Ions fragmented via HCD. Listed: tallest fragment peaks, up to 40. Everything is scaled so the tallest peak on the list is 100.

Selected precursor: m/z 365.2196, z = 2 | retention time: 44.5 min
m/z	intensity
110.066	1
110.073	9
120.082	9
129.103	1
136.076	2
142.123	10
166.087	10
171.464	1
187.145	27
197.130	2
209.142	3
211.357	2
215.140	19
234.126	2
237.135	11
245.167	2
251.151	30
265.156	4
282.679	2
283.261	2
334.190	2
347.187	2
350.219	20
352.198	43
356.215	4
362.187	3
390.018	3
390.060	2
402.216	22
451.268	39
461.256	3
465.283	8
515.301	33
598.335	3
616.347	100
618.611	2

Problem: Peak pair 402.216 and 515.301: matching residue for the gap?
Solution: The spacing of 113.085 matches leucine or isoleucine (L/I), whose residue mass is 113.084.

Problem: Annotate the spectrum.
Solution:
ion	m/z
y5	616.347
internal TLH	352.198
internal TLHV	451.268
y4	515.301
internal LH	251.151
a2	187.145
y3	402.216
internal LHV	350.219
b2	215.140
internal HV	237.135
y1	166.087
F immonium	120.082
H immonium	110.073
b4	465.283
p-H2O²⁺	356.215
y2	265.156
y5-H2O	598.335
internal HV-CO	209.142
internal TLH-H2O	334.190
b5²⁺	282.679
b2-H2O	197.130

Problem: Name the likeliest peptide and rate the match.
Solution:
1. ITLHVF (confidence 0.99)